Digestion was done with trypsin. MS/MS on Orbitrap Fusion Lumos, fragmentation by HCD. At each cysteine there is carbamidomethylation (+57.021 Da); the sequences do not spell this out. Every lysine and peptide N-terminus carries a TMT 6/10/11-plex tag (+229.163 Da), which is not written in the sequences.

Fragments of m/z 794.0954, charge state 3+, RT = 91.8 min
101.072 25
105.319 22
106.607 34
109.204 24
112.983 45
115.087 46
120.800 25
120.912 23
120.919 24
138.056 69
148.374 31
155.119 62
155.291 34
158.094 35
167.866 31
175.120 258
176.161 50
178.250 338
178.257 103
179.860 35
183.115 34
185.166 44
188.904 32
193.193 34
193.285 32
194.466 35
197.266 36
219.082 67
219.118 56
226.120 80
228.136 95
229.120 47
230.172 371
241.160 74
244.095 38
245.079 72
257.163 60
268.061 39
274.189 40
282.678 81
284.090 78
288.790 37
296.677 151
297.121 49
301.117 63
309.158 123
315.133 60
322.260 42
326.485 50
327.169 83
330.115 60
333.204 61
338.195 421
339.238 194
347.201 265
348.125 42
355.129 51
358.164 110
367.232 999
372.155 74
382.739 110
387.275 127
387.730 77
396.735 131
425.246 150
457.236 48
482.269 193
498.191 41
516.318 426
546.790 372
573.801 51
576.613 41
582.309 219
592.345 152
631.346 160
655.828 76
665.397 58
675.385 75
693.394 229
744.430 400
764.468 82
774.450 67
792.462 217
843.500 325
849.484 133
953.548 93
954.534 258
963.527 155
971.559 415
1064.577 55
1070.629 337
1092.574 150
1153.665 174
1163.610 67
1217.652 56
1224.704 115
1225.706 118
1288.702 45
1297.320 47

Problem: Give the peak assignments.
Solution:
* 101.072 = immonium Q
* 158.094 = y1-NH3
* 175.120 = y1
* 219.082 = AM[+15.9949] internal
* 226.120 = PQ internal
* 228.136 = VQ internal
* 229.120 = ID internal
* 230.172 = intact tag
* 244.095 = NE internal
* 245.079 = DE internal
* 257.163 = y2-NH3
* 274.189 = y2
* 296.677 = b3^2
* 297.121 = NEA-H2O internal
* 301.117 = GNE internal
* 309.158 = PQT-H2O internal
* 315.133 = NEA internal
* 327.169 = PQT internal
* 330.115 = EAM[+15.9949]-H2O internal
* 338.195 = b4-H2O^2
* 339.238 = a1
* 347.201 = b4^2
* 348.125 = EAM[+15.9949] internal
* 358.164 = IDE internal
* 367.232 = b1
* 372.155 = GNEA internal
* 387.275 = y3
* 387.730 = b5-H2O^2
* 396.735 = b5^2
* 425.246 = b6^2
* 457.236 = VIDE internal
* 482.269 = b7^2
* 516.318 = y4
* 546.790 = b8^2
* 573.801 = b9-NH3^2
* 582.309 = b9^2
* 592.345 = b3
* 631.346 = y5
* 655.828 = b10^2
* 665.397 = a4
* 675.385 = b4-H2O
* 693.394 = b4
* 744.430 = y6
* 764.468 = a5
* 774.450 = b5-H2O
* 792.462 = b5
* 843.500 = y7
* 849.484 = b6
* 953.548 = y8-H2O
* 954.534 = y8-NH3
* 963.527 = b7
* 971.559 = y8
* 1064.577 = a8
* 1070.629 = y9
* 1092.574 = b8
* 1153.665 = y10-CH4SO
* 1163.610 = b9
* 1224.704 = y11-CH4SO
* 1225.706 = y11-CH4SO isotope
* 1288.702 = y11

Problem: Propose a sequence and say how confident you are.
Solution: HPQTVGNEAM[+15.9949]VQVIDELVR (very strong, 99%)